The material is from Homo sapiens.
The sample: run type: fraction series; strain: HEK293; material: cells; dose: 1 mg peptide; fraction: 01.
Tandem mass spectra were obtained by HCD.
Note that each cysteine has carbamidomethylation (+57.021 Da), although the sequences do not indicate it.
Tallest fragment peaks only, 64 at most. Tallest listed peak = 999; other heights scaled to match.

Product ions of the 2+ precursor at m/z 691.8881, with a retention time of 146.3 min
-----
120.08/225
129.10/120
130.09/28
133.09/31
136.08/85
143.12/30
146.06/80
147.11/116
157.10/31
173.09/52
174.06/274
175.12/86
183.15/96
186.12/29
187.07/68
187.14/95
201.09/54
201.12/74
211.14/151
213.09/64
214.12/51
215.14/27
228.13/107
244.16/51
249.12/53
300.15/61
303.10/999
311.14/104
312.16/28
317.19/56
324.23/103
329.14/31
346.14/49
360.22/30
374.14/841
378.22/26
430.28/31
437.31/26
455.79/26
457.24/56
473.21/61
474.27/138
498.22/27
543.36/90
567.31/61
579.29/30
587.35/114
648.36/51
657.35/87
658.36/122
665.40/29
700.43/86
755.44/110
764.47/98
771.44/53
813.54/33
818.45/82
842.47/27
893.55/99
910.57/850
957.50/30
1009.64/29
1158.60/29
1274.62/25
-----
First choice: [+42.0106]-MEAVPLLLNNVK
Certainty: confident, 99%
Modifications: acetylation on the N-terminus
Chemical formula: C62H107N15O18S
Precursor error: -1.6 ppm
Bond coverage: 9 of 11
Protein match: Krueppel-like factor 12 (KLF12, Q9Y4X4)
Residues: 51-62
Taxon: Homo sapiens
Precursor neutral mass: 1381.762 Da
Annotation:
129.10 → y1-H2O+
130.09 → y1-NH3+
146.06 → a1+
147.11 → y1+
173.09 → EA-CO internal
174.06 → b1+
183.15 → PL-CO internal
186.12 → NV-CO internal
201.09 → EA internal
211.14 → PL internal
214.12 → NV internal
228.13 → LN internal
300.15 → EAV internal
303.10 → b2+
324.23 → PLL internal
346.14 → a3+
360.22 → y3+
374.14 → b3+
437.31 → PLLL internal
455.79 → y8++
457.24 → y4-NH3+
473.21 → b4+
474.27 → y4+
587.35 → y5+
665.40 → PLLLNN internal
700.43 → y6+
910.57 → y8+
1009.64 → y9+